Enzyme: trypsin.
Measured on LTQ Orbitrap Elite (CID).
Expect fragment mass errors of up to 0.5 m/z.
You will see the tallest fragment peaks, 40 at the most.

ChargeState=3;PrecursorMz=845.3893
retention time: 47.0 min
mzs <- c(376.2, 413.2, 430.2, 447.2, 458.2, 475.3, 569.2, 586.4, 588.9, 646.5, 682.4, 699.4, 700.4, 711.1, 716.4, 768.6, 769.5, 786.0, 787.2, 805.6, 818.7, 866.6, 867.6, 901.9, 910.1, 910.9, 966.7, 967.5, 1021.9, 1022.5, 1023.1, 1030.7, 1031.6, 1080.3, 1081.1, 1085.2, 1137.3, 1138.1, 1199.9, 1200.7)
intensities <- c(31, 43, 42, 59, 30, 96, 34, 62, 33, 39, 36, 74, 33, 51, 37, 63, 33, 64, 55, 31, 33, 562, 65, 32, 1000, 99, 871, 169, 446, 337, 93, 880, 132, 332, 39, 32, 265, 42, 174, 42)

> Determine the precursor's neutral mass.
Evaluating 3 × (m/z − 1.00728) gives 2533.146 Da.

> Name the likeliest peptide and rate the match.
FNNVQLSPVDEDREETEEEVR - 0.99

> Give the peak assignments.
y15++ 910.1, y17++ 1030.7, y16++ 966.7, y14++ 866.6, y18++ 1080.3, y19++ 1137.3, b4+ 475.3, b6-NH3+ 699.4, y12++ 768.6, a4+ 447.2, y11++ 711.1, y10++ 646.5, b6+ 716.4, b6-NH3+ 13C 700.4, y9++ 588.9, b3+ 376.2, b4-NH3+ 458.2

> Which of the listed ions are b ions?
b3, b4 and b6.

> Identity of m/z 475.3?
The peak at m/z 475.3 is assigned to b4+, which represents the first 4 residues (FNNV), charge 1+.